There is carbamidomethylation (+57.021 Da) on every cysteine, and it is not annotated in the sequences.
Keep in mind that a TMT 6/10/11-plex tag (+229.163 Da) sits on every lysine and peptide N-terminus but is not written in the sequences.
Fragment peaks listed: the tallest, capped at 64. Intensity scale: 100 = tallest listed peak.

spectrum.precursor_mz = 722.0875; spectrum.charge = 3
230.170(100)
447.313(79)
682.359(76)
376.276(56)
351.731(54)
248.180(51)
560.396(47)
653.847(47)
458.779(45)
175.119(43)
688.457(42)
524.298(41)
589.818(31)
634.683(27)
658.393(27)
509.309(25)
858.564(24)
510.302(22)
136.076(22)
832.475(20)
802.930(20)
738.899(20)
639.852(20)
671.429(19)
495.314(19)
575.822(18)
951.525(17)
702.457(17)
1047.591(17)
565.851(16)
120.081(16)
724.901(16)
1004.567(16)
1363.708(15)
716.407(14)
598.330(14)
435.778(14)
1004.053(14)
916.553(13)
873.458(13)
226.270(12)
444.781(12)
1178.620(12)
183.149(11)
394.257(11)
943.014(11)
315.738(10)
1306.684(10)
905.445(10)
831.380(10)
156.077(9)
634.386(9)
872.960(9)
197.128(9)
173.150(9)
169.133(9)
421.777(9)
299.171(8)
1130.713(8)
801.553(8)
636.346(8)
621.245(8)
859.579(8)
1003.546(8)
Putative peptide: AKEEMMQGIQIAK
Confidence: 99%
Next best: n/a
Modifications: only the fixed ones
Molecular formula: C86[13C]12H169N20[15N]3O26S2
Calculated monoisotopic mass: 2163.2364 Da
Error: +2.0 ppm
From protein: Kinesin-like protein KIF14 (KIF14, Q15058)
Organism: Homo sapiens
Neutral mass: 2163.241 Da
Residues whose order the peaks leave open: A1-E3
Explained peaks: whole tag = 230.170 | int QGI = 299.171 | y1 = 376.276 | b3++ = 394.257 | y2 = 447.313 | b4++ = 458.779 | b5++ = 524.298 | y3 = 560.396 | b6++ = 589.818 | b7++ = 653.847 | y4-NH3 = 671.429 | b8++ = 682.359 | y4 = 688.457 | parent-NH3+++ = 716.407 | b9++ = 738.899 | b10++ = 802.930 | y6 = 858.564 | b4 = 916.553 | b5 = 1047.591 | b6 = 1178.620 | b7 = 1306.684 | b8 = 1363.708

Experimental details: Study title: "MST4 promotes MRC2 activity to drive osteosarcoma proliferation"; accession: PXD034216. Sample species: Homo sapiens. Experimental condition: strain: SaOS-2; material: osteosarcoma cells; tmt mix: MST4 overexpression and empty vector control, three replicates each. enzyme=trypsin. Fragmentation: HCD; instrument: Orbitrap Fusion.